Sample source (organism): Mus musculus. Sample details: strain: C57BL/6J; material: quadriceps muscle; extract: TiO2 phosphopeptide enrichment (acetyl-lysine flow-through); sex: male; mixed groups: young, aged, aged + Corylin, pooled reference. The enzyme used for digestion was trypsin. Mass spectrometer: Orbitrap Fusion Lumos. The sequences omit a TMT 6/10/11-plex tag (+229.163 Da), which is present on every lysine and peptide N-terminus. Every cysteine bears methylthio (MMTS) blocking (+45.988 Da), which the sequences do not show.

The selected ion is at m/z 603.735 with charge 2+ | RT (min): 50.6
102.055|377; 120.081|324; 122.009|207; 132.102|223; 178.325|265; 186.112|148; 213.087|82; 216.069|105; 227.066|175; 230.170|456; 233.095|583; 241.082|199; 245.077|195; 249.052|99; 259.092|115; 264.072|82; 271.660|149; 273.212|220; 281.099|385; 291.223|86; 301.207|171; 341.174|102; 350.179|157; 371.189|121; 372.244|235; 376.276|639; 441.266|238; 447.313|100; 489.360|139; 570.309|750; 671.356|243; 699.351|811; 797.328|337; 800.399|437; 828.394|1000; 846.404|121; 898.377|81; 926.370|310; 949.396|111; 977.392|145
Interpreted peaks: 132.102 is y1, 281.099 is y2, 301.207 is b1, 372.244 is b2, 797.328 is b5, 926.370 is b6, 441.266 is b3-H3PO4, 570.309 is b4-H3PO4, 699.351 is b5-H3PO4, 828.394 is b6-H3PO4, 977.392 is b7-H3PO4, 273.212 is a1, 898.377 is a6, 241.082 is internal EE-H2O, 259.092 is internal EE, 102.055 is imm. E, 230.170 is tag ion
Candidates, best first:
- AAS(+79.97)EEECL 0.99
Modifications: phosphorylation on S3 | Molecular formula: C42[13C]4H77N9[15N]O21PS2 | Monoisotopic mass: 1205.4548 Da | Share of listed intensity explained: 56% | Cleavages seen: 5 of 7 | Cleavage: one end was not made by the enzyme | Stretches of unproven order: S3-E5